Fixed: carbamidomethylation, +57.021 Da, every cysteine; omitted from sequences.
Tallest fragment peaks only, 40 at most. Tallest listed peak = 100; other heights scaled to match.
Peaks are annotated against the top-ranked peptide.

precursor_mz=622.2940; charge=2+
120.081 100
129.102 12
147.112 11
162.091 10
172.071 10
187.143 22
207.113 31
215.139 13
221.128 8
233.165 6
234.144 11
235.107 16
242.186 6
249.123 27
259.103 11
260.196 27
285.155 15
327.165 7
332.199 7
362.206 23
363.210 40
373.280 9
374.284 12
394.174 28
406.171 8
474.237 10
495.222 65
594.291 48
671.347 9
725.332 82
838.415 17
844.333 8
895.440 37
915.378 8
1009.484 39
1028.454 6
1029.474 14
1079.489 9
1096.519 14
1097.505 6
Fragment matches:
- 147.112: y1 +K
- 234.144: y2 +S
- 394.174: y3 +C
- 495.222: y4 +T
- 594.291: y5 +V
- 725.332: y6 +M
- 838.415: y7 +L
- 895.440: y8 +G
- 1009.484: y9 +N
- 1096.519: y10 +S
- 235.107: b2 +FS
- 406.171: b4 +NG
- 129.102: y1-H2O
- 1079.489: y10-NH3
- 207.113: a2
- 172.071: internal-NG
- 259.103: internal-SNG
- 285.155: internal-NGL
- 120.081: F immonium
Possible peptides:
1. FSNGLMVTCSK, probability 0.99
Modifications: only the fixed ones; Elemental formula: C52H86N14O17S2; Theoretical neutral mass: 1242.5737 Da; Precursor mass error: -0.2 ppm; Intensity explained: 67%; Bond coverage: 10 of 10

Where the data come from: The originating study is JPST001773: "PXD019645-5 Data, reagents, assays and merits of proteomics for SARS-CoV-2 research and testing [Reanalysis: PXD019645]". The sample was digested using trypsin. For these measurements the instrument was Orbitrap Fusion Lumos.